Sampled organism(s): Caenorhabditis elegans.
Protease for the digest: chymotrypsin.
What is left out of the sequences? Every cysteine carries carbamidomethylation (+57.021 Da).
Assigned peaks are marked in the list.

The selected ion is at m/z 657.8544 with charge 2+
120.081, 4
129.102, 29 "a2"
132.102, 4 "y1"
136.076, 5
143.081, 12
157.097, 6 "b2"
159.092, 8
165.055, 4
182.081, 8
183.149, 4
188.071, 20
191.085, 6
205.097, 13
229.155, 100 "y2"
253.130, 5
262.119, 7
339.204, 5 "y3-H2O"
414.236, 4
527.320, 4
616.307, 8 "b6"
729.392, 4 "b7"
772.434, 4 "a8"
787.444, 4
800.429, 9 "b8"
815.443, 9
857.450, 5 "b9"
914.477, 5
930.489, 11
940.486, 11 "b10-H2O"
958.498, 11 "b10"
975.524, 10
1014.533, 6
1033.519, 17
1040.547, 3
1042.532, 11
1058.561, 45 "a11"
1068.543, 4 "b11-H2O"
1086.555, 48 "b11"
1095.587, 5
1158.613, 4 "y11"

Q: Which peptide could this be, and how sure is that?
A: GVDTSRIAGTQPL (confident, 99%)

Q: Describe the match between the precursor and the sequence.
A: Using the theoretical m/z of 657.8542, one obtains an error of +0.2 ppm.

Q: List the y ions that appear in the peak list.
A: y1, y2 and y11.